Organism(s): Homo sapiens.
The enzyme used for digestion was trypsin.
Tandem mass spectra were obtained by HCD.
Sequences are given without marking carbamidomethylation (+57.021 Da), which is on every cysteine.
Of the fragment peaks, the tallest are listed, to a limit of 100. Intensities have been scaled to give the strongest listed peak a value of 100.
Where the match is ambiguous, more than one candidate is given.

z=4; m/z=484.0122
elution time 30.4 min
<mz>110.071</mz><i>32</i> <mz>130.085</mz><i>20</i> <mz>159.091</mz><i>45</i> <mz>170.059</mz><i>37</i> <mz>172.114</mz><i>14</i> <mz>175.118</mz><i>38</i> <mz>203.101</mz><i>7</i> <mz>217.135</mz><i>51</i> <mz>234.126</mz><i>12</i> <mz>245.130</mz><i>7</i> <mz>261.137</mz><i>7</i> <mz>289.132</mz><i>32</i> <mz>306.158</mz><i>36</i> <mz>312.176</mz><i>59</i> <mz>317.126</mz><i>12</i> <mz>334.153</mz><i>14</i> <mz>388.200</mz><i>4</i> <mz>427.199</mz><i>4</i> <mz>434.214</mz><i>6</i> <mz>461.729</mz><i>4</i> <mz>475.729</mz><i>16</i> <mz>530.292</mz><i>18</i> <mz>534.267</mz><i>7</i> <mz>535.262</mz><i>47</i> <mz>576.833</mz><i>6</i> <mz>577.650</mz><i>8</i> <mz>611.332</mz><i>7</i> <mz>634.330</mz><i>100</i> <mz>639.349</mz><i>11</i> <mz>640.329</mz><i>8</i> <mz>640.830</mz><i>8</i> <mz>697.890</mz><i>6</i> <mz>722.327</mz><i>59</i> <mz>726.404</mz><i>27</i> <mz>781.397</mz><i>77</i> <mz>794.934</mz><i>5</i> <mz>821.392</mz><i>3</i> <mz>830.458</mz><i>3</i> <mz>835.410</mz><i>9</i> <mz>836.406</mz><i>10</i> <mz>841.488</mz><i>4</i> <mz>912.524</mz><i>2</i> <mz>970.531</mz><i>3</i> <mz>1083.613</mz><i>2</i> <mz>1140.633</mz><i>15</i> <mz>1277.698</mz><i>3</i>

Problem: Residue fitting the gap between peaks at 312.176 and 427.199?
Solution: Spacing 115.023 -> aspartate (D), residue mass 115.027.

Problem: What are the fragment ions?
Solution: 175.12: y1 +R, 312.18: y2 +H, 427.20: y3 +D, 576.83: y9^2, 697.89: y11^2 +LE, 726.40: y12^2 +G, 794.93: y13^2 +H, 530.29: y13^3, 830.46: y14^2 +A, 577.65: y15^3 +A, 611.33: y16^3 +T, 203.10: b2 +TT, 634.33: b7-H2O, 110.07: imm(H)

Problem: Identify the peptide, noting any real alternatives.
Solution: TTAAHGLELRVPFLDHR
Probability: 0.99
Could also be: none found